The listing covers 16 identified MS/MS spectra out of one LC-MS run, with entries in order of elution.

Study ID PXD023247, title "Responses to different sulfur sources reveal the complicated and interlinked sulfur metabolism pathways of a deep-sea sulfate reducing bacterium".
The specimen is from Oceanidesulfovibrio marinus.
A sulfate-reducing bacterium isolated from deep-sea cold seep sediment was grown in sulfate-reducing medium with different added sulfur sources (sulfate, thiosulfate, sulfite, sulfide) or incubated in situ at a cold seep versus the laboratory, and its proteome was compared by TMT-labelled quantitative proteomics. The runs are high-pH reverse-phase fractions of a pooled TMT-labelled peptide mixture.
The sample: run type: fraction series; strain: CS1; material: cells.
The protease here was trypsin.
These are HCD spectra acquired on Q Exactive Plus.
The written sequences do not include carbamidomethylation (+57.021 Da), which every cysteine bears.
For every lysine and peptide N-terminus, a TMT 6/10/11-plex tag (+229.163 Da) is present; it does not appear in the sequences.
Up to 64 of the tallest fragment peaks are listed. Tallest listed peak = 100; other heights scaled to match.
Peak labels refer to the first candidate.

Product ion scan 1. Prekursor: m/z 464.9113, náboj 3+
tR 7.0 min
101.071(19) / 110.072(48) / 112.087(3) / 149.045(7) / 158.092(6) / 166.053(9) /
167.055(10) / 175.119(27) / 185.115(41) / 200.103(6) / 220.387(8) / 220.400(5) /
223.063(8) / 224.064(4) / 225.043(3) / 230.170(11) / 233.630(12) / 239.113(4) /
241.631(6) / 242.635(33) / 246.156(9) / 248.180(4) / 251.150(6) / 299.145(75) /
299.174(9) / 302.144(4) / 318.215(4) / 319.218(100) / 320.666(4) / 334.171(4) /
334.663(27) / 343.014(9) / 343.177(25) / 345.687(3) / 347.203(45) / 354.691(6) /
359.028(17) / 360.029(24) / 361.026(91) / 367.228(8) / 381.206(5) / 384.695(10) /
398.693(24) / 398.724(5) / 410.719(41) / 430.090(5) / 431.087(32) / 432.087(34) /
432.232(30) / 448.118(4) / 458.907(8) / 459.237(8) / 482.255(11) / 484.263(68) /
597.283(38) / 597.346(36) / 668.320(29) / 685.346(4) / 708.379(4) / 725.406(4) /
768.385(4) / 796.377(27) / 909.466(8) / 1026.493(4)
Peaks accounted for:
101.071	immonium Q
110.072	immonium H
112.087	immonium R-NH3
158.092	y1-NH3
175.119	y1
200.103	internal AQ
230.170	intact tag
233.630	y4-H2O++
239.113	internal HT
241.631	b2++
242.635	y4++
246.156	y2
251.150	internal LH
299.145	b3++
299.174	y5++
334.663	b4++
347.203	y3
354.691	y6-NH3++
367.228	b1
398.693	b5++
398.724	y7++
458.907	p-H2O+++
459.237	p-NH3+++
482.255	b2
484.263	y4
597.283	b3
597.346	y5
668.320	b4
708.379	y6-NH3
725.406	y6
768.385	a5
796.377	b5
909.466	b6
1026.493	y9
Proposed sequence: HDDAQLHTAR, probability 99%
Elemental formula: C55[13C]4H94N19[15N]O19
Calculated mass: 1391.7109 Da

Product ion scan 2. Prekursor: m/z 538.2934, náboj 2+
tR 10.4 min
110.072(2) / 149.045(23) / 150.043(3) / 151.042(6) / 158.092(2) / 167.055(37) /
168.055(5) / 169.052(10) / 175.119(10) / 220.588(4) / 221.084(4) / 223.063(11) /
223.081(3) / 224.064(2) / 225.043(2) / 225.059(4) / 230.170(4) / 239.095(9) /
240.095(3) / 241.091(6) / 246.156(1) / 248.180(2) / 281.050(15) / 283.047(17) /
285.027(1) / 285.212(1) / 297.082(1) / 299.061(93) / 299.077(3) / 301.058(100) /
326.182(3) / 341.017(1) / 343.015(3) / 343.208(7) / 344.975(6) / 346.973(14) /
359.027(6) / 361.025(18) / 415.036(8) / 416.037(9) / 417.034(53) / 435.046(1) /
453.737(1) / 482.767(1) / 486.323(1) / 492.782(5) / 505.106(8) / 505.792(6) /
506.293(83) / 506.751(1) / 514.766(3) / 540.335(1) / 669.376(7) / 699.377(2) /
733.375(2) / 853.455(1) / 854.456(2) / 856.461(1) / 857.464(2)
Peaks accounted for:
158.092	y1-NH3
175.119	y1
230.170	intact tag
246.156	y2
326.182	y3-NH3
343.208	y3
506.293	p-CH4SO++
540.335	b4-CH4SO
669.376	b5-CH4SO
699.377	y7
733.375	b5
Proposed sequence: M[+15.9949]AGVEPAR, probability 90%
Elemental formula: C42[13C]4H79N12[15N]O14S
Calculated mass: 1074.5695 Da

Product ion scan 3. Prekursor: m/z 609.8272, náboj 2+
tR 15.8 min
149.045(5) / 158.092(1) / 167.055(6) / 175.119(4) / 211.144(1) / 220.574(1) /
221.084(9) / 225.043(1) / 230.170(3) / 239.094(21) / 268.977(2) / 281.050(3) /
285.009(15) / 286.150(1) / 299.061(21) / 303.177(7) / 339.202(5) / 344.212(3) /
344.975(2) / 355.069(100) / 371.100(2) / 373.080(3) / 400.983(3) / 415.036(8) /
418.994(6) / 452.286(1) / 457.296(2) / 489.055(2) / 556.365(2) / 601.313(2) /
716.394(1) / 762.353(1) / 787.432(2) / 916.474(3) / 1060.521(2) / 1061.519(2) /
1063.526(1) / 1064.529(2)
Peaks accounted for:
158.092	y1-NH3
175.119	y1
230.170	intact tag
286.150	y2-NH3
303.177	y2
344.212	b1
457.296	b2
556.365	b3
601.313	p-NH3++
716.394	b4
762.353	y6
787.432	b5
916.474	b6
Proposed sequence: NIVCAEQR, probability 90%
Elemental formula: C47[13C]4H88N15[15N]O16S
Calculated mass: 1217.6389 Da

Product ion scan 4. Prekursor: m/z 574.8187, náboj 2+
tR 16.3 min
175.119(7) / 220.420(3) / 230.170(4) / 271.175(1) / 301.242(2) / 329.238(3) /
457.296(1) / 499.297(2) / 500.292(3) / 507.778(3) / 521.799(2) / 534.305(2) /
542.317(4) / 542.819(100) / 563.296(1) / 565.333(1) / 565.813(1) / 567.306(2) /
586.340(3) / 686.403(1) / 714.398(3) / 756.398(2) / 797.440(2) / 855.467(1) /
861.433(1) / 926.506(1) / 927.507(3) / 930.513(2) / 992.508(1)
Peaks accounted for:
175.119	y1
230.170	intact tag
271.175	y2-NH3
301.242	a1
329.238	b1
457.296	b2
499.297	y4-CH4SO
542.819	p-CH4SO++
563.296	y4
565.813	p-H2O++
586.340	b3
686.403	a4
714.398	b4
756.398	y6-CH4SO
861.433	b5
Proposed sequence: VQEQM[+15.9949]LR, probability 90%
Elemental formula: C45[13C]4H86N13[15N]O15S
Calculated mass: 1147.6222 Da

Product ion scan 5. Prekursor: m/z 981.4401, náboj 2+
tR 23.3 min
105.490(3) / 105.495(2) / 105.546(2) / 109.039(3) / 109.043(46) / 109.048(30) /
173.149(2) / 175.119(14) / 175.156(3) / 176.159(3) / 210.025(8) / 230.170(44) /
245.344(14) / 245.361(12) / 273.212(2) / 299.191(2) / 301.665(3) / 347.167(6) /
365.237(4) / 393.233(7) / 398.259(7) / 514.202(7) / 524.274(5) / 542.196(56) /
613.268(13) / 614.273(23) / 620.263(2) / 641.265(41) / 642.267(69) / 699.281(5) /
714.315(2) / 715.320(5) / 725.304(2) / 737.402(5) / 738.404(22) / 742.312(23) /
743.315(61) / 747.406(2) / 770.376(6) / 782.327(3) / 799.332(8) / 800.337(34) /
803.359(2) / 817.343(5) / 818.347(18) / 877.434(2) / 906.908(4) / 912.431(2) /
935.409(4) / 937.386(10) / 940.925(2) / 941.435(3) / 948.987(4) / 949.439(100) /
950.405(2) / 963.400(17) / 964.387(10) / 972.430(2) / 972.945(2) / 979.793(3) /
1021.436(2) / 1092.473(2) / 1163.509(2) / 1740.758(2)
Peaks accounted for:
175.119	y1
230.170	intact tag
347.167	y3
365.237	a1
393.233	b1
524.274	b2
620.263	y6
941.435	b6
949.439	p-CH4SO++
950.405	y9
972.430	p-H2O++
1021.436	y10
1092.473	y11
1163.509	y12
Proposed sequence: YMM[+15.9949]QAAAGCIGSEGDR, probability 90%
Elemental formula: C76[13C]4H129N22[15N]O28S3
Calculated mass: 1960.8644 Da

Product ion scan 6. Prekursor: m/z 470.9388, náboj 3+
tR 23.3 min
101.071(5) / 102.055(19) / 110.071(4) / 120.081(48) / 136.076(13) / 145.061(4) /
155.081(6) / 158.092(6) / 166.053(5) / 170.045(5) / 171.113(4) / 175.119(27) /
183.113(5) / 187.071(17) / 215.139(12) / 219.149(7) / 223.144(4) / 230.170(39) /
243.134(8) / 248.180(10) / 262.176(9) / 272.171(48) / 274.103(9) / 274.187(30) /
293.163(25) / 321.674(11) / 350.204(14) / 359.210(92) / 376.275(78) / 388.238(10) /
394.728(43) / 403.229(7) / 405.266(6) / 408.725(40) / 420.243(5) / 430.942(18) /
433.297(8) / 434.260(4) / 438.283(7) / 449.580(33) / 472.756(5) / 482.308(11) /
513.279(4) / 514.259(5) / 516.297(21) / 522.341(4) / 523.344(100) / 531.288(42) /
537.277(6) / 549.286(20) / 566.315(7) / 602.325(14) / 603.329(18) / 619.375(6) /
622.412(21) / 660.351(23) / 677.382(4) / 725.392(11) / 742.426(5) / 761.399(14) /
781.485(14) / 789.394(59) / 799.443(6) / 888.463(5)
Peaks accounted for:
101.071	immonium Q
102.055	immonium E
120.081	immonium F
230.170	intact tag
262.176	y2++
274.103	internal SGE
376.275	y1
388.238	b2
516.297	b3
523.344	y2
603.329	b4
622.412	y3
660.351	b5
761.399	a6
789.394	b6
888.463	b7
Proposed sequence: GTQSGEVFK, probability 99%
Elemental formula: C57[13C]8H105N13[15N]2O19
Calculated mass: 1409.7920 Da

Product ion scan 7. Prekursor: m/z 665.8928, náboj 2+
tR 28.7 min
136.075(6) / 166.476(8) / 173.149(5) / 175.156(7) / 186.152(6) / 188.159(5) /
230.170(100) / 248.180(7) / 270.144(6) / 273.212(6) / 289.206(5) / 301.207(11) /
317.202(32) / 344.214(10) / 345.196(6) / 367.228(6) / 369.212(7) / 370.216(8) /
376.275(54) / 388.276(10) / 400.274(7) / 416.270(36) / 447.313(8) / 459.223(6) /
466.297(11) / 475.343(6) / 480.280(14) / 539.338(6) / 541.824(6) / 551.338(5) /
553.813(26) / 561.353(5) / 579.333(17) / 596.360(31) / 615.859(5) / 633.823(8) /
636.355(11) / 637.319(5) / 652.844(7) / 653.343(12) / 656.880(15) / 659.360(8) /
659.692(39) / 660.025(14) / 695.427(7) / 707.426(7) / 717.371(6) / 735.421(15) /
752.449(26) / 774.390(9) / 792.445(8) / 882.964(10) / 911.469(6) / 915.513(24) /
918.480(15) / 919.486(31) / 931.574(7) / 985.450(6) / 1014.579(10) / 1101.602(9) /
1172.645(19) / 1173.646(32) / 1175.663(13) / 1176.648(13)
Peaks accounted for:
136.075	immonium Y
230.170	intact tag
289.206	a1
317.202	b1
376.275	y1
388.276	a2
416.270	b2
539.338	y2
551.338	a3
579.333	b3
596.360	y3
636.355	b4
656.880	p-H2O++
695.427	y4
707.426	a5
735.421	b5
752.449	y5
792.445	b6
915.513	y6
1014.579	y7
Proposed sequence: SVYGVGYK, probability 99%
Elemental formula: C57[13C]8H101N11[15N]2O16
Calculated mass: 1329.7698 Da

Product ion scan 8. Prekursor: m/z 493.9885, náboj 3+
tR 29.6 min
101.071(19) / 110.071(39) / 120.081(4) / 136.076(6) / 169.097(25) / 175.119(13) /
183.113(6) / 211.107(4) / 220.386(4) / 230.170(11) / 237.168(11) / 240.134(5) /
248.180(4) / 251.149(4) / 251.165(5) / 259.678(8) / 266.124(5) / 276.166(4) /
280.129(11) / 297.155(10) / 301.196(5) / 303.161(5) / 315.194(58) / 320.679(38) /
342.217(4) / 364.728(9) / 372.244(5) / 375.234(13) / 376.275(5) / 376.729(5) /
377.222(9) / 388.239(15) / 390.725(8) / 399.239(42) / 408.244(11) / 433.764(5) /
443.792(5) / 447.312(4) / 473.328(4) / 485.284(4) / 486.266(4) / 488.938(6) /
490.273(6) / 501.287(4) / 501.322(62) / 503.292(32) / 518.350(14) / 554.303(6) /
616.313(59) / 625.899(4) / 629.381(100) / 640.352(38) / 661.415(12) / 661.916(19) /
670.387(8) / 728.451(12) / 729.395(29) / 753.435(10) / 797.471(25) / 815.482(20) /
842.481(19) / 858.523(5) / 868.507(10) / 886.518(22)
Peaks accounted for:
120.081	immonium F
230.170	intact tag
376.275	y1
390.725	y5++
443.792	b4++
447.312	y2
Proposed sequence: KLGEFAK, probability 90%
Elemental formula: C61[13C]12H121N12[15N]3O16
Calculated mass: 1478.9429 Da

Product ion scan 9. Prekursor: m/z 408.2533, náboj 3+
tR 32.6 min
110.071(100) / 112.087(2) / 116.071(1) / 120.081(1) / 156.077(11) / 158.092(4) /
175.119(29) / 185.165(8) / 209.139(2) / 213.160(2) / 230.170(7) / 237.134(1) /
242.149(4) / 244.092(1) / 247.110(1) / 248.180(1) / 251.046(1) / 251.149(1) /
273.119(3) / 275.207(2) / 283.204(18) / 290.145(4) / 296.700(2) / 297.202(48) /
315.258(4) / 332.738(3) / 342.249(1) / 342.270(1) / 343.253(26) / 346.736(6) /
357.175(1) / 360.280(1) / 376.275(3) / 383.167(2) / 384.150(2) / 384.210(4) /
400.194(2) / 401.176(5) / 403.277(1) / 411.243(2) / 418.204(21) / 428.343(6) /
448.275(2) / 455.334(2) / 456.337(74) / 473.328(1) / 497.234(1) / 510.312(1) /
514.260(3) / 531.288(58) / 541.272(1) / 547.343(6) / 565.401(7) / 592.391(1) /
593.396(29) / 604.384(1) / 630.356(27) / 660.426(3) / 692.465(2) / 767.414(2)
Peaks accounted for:
110.071	immonium H
112.087	immonium R-NH3
158.092	y1-NH3
175.119	y1
185.165	internal VL-CO
209.139	internal HV-CO
213.160	internal VL
230.170	intact tag
237.134	internal HV
242.149	internal LQ
244.092	internal QD
251.149	internal LH
273.119	y2-NH3
290.145	y2
297.202	b3++
315.258	a1
343.253	b1
346.736	b4++
357.175	internal LQD
384.210	y6++
400.194	y3-H2O
401.176	y3-NH3
403.277	b5++
418.204	y3
428.343	a2
456.337	b2
514.260	y4-NH3
531.288	y4
565.401	a3
593.396	b3
630.356	y5
692.465	b4
767.414	y6
Proposed sequence: LLHVLQDR, probability 99%
Elemental formula: C52[13C]4H96N15[15N]O14
Calculated mass: 1221.7396 Da

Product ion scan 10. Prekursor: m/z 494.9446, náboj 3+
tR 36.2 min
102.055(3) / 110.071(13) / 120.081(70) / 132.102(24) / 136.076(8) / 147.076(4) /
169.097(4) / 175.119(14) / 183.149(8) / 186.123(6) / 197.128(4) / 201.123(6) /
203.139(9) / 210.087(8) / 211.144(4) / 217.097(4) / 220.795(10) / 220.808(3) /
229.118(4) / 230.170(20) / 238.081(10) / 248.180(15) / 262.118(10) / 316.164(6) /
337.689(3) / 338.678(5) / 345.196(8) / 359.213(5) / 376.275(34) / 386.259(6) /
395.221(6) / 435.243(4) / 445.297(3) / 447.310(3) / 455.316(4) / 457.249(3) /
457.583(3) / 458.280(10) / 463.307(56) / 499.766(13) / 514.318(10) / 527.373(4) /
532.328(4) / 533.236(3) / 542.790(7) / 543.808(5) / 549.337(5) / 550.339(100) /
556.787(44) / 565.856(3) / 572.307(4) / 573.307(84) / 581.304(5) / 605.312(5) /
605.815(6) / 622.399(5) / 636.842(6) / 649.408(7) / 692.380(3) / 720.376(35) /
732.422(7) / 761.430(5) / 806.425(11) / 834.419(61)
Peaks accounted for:
120.081	immonium F
201.123	internal LD-CO
229.118	internal LD
230.170	intact tag
262.118	internal FN
345.196	b1
376.275	y1
445.297	y2-H2O
458.280	b2
463.307	y2
532.328	y3-H2O
550.339	y3
573.307	b3
649.408	y4
692.380	a4
720.376	b4
806.425	a5
834.419	b5
Proposed sequence: DLDFNVSSK, probability 99%
Elemental formula: C60[13C]8H109N13[15N]2O21
Calculated mass: 1481.8132 Da

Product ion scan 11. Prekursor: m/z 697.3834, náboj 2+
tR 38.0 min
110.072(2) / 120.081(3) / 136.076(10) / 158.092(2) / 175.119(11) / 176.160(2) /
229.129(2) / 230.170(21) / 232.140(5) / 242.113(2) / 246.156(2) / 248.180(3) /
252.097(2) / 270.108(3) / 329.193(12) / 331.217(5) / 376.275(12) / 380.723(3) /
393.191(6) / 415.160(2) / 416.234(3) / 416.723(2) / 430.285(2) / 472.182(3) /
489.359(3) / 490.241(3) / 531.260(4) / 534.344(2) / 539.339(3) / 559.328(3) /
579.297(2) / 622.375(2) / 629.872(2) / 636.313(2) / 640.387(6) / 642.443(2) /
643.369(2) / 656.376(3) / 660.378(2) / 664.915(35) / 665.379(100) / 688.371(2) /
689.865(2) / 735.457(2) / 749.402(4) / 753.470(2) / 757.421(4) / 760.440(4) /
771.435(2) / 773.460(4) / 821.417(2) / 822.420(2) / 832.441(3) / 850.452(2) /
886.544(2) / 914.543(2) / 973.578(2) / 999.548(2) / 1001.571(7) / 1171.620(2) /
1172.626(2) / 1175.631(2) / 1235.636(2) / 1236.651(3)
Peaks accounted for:
158.092	y1-NH3
175.119	y1
229.129	y2-NH3
230.170	intact tag
246.156	y2
329.193	y3-CH4SO
331.217	b1
393.191	y3
430.285	b2
559.328	b3
660.378	b4
665.379	p-CH4SO++
688.371	p-H2O++
771.435	y7-CH4SO
773.460	b5
886.544	b6
973.578	a7
999.548	y9-CH4SO
1001.571	b7
Proposed sequence: TVETLLDM[+15.9949]AR, probability 90%
Elemental formula: C56[13C]4H105N14[15N]O20S
Calculated mass: 1392.7486 Da

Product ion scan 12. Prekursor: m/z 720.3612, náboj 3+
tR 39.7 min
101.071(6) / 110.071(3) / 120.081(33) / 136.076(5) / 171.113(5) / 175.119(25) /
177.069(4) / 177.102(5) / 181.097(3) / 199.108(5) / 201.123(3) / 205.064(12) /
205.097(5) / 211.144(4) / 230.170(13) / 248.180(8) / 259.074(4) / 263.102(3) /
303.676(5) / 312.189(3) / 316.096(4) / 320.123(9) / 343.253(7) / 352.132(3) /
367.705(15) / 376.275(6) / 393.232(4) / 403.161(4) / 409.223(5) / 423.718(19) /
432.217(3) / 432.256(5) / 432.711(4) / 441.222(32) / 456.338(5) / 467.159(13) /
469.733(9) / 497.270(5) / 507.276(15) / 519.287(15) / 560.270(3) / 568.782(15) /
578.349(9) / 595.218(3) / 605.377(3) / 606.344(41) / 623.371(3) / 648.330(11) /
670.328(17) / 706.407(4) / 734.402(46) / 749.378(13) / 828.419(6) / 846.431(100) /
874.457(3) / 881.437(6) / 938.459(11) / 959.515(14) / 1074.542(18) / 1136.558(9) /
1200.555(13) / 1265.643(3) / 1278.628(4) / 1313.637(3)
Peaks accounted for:
101.071	immonium Q
120.081	immonium F
136.076	immonium Y
171.113	internal PT-CO
175.119	y1
177.069	internal M[+15.9949]G-CO
177.102	internal GF-CO
181.097	internal PT-H2O
199.108	internal PT
201.123	internal SL
205.064	internal M[+15.9949]G
205.097	internal GF
211.144	internal LP
230.170	intact tag
263.102	internal FD
312.189	internal LPT
320.123	internal GFD
352.132	internal M[+15.9949]GF
393.232	b1
423.718	y8++
432.256	y4
467.159	internal M[+15.9949]GFD
507.276	b3
519.287	y5
578.349	a4
606.344	b4
648.330	y6
706.407	a5
734.402	b5
749.378	y7
828.419	y8-H2O
846.431	y8
874.457	b7-CH4SO
881.437	b6
938.459	b7
959.515	y9
1074.542	y10
1136.558	b9-CH4SO
1200.555	b9
1278.628	y12
1313.637	b10
Proposed sequence: YGGVQM[+15.9949]GFDLPTESGSLR, probability 99%
Elemental formula: C91[13C]4H148N23[15N]O31S
Calculated mass: 2158.0568 Da

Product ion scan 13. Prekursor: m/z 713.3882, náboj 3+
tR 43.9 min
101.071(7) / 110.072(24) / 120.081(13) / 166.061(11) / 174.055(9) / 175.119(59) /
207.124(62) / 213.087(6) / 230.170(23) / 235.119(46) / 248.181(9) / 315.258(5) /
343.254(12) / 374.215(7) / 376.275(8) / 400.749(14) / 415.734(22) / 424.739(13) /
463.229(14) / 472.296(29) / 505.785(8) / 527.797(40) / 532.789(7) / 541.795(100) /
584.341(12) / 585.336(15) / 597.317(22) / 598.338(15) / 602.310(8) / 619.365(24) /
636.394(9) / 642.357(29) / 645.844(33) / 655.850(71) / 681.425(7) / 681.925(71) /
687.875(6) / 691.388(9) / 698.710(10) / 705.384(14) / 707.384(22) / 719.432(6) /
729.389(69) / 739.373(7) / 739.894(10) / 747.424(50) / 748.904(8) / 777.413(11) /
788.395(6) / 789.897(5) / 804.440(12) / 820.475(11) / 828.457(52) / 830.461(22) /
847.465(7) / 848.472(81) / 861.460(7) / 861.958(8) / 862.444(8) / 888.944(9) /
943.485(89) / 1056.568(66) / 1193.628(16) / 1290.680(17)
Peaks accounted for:
101.071	immonium Q
110.072	immonium H
120.081	immonium F
175.119	y1
207.124	internal PH-CO
230.170	intact tag
235.119	internal PH
315.258	a1
343.254	b1
463.229	internal PHLD
472.296	b2
532.789	b7-H2O++
541.795	b7++
585.336	y5
597.317	y11++
598.338	b8++
619.365	b3
642.357	y6
645.844	y12++
655.850	b9++
705.384	b10++
707.384	p-H2O+++
719.432	a4
729.389	y7
739.894	b11-H2O++
747.424	b4
748.904	b11++
777.413	b12++
820.475	a5
828.457	y8
830.461	b5-H2O
848.472	b5
861.460	b14++
861.958	b14++ isotope
943.485	y9
1056.568	y10
1193.628	y11
1290.680	y12
Proposed sequence: LEFQTPHLDVSGPALER, probability 99%
Elemental formula: C93[13C]4H153N24[15N]O29
Calculated mass: 2137.1371 Da

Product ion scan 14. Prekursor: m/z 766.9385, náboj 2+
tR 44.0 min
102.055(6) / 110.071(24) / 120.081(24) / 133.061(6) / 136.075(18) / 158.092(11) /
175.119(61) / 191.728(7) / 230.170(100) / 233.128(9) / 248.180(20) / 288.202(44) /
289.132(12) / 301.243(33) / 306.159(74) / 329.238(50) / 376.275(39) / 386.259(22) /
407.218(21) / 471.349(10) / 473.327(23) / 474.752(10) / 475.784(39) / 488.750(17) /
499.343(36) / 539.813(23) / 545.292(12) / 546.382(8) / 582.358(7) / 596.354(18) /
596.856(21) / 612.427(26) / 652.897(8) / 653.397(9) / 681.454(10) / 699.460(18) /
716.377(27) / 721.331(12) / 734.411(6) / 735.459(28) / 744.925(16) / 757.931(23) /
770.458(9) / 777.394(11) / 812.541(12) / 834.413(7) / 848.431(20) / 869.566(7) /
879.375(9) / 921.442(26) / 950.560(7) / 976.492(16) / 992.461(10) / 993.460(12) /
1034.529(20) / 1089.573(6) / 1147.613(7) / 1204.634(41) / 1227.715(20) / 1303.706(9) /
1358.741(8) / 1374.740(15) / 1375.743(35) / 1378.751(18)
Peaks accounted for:
102.055	immonium E
158.092	y1-NH3
175.119	y1
230.170	intact tag
289.132	y2-NH3
301.243	a1
306.159	y2
329.238	b1
386.259	b2
471.349	a3
499.343	b3
612.427	b4
681.454	b5-H2O
699.460	b5
721.331	y7
757.931	p-H2O++
812.541	b6
834.413	y8
869.566	b7
921.442	y9
1034.529	y10
1147.613	y11
1204.634	y12
1227.715	b11
1358.741	b12
Proposed sequence: VGLISIGTAGEMR, probability 99%
Elemental formula: C63[13C]4H118N17[15N]O20S
Calculated mass: 1531.8595 Da

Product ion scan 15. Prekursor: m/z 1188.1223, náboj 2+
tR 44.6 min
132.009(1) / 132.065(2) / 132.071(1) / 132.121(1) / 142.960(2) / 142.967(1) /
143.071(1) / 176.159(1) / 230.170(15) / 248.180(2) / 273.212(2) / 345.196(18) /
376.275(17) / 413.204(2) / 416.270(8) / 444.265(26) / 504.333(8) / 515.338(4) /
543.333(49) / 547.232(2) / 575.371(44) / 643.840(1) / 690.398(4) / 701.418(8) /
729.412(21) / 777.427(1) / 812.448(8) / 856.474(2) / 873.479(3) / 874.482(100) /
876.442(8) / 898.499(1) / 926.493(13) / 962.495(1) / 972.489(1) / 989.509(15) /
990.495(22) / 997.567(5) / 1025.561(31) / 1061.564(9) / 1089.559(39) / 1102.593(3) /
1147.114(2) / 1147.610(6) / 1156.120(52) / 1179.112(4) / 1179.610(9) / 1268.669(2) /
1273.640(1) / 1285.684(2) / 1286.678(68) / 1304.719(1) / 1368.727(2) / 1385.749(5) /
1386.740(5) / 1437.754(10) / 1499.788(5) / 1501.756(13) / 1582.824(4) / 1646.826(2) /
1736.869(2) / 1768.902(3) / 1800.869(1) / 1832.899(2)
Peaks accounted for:
230.170	intact tag
345.196	b1
376.275	y1
413.204	internal PSID
416.270	a2
444.265	b2
504.333	y2
515.338	a3
543.333	b3
547.232	internal VWM[+15.9949]N
575.371	y3
643.840	y10++
690.398	y4
701.418	a4
729.412	b4
777.427	y5
812.448	b5-CH4SO
856.474	y6-H2O
874.482	y6
876.442	b5
926.493	b6-CH4SO
962.495	a6
972.489	b6-H2O
989.509	y7
990.495	b6
1025.561	b7-CH4SO
1061.564	a7
1089.559	b7
1102.593	y8
1156.120	p-CH4SO++
1179.112	p-H2O++
1179.610	p-NH3++
1268.669	y10-H2O
1273.640	b9
1286.678	y10
1368.727	b10-H2O
1385.749	y11
1386.740	b10
1437.754	b11-CH4SO
1499.788	y12
1501.756	b11
1582.824	y13-CH4SO
1646.826	y13
1736.869	b14-CH4SO
1768.902	y14-CH4SO
1800.869	b14
1832.899	y14
Proposed sequence: DVVWM[+15.9949]NVPSIDPSDAQK, probability 99%
Elemental formula: C99[13C]8H169N23[15N]2O33S
Calculated mass: 2374.2244 Da

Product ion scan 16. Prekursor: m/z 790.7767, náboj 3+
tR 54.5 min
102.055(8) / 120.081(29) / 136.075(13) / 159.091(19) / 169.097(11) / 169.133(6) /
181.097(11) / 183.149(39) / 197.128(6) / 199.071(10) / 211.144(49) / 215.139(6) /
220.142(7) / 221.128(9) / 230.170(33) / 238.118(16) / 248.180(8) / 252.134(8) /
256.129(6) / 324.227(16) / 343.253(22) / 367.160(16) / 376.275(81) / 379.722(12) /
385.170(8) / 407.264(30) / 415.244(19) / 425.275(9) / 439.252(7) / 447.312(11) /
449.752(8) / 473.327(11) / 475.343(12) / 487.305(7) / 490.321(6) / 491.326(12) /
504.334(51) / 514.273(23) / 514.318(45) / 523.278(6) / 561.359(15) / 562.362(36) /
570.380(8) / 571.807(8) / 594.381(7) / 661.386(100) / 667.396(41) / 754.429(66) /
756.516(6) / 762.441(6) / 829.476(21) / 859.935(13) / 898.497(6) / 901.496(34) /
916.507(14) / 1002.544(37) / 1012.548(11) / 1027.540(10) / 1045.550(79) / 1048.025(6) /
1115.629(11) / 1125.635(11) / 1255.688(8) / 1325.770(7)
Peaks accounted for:
102.055	immonium E
120.081	immonium F
136.075	immonium Y
169.097	internal PA
183.149	internal PL-CO
197.128	internal LT-H2O
211.144	internal PL
215.139	internal LT
230.170	intact tag
238.118	internal PAS-H2O
256.129	internal PAS
324.227	internal PLL
376.275	y1
385.170	internal PASE
425.275	internal PLLT
487.305	y2-NH3
504.334	y2
514.318	b3
661.386	b4
667.396	y3
754.429	y4
829.476	b6
898.497	b7-H2O
901.496	y5
916.507	b7
1002.544	y6
1027.540	b8-H2O
1045.550	b8
1115.629	y7
1255.688	b10
1325.770	y9
Proposed sequence: NAVFPASEPLLTFSYQK, probability 99%
Elemental formula: C106[13C]8H174N22[15N]2O30
Calculated mass: 2369.3037 Da